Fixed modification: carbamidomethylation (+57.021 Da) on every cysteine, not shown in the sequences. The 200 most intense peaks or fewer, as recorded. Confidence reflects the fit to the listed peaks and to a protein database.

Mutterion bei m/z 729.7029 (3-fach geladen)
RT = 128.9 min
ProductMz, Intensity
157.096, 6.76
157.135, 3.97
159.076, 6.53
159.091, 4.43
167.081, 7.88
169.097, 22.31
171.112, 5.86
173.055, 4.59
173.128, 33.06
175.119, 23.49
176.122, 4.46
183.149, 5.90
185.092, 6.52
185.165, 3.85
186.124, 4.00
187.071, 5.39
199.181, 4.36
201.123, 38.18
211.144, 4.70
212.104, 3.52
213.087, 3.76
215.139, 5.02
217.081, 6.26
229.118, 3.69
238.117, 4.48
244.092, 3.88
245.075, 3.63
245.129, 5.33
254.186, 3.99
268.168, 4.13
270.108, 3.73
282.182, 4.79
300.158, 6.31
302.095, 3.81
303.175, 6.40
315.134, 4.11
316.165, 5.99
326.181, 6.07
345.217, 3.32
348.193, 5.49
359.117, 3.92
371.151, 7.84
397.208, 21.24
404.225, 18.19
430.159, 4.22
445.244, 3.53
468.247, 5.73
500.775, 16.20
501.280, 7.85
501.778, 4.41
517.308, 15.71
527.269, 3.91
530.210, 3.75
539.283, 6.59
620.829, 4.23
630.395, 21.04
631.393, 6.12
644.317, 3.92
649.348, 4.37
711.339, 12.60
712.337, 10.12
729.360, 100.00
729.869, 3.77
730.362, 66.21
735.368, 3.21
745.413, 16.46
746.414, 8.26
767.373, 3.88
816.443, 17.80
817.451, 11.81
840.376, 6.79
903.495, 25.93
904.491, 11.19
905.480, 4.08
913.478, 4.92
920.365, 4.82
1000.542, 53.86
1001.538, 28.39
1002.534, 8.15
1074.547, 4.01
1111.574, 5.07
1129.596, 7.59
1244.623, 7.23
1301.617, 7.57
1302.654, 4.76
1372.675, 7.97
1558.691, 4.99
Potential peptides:
- SLFPAIDAAGDEPSADLLTQR: firm, 99%
PTMs: none; Formula: C95H151N25O34; Theoretical neutral mass: 2186.0855 Da; Error: +0.6 ppm; Explained intensity: 62%; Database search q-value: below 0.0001; Taxon: Cupriavidus metallidurans; Residues the ladder does not order: S1-L2, A5-A8
Assignments: 157.096 int PS-CO, 159.076 int SA, 167.081 int PS-H2O, 169.097 int PA, 173.055 int GD, 173.128 a2, 175.119 y1, 176.122 y1 iso1, 185.092 int PS, 187.071 int DA, 201.123 b2, 215.139 int LT, 217.081 int DE-CO, 229.118 int ID, 244.092 int AGD, 245.075 int DE, 245.129 int FP, 282.182 int PAI, 300.158 int AID, 303.175 y2, 316.165 int FPA, 348.193 b3, 397.208 int PAID, 404.225 y3, 445.244 b4, 468.247 int PAIDA, 500.775 y9++, 501.280 y9++ iso1, 501.778 y9++ iso2, 517.308 y4, 539.283 int PAIDAA, 630.395 y5, 631.393 y5 iso1, 745.413 y6, 746.414 y6 iso1, 816.443 y7, 817.451 y7 iso1, 903.495 y8, 904.491 y8 iso1, 1000.542 y9, 1001.538 y9 iso1, 1002.534 y9 iso2, 1111.574 y10-H2O, 1129.596 y10, 1244.623 y11, 1301.617 y12, 1372.675 y13

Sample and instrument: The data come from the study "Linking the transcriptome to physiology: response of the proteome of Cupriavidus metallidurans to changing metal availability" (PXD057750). Sample from Cupriavidus metallidurans CH34. Sample details: medium: Tris-buffered mineral salt medium with sodium gluconate. Peptides were produced with trypsin as the protease. Instrument used: Orbitrap Exploris 480. Fragmentation used: HCD.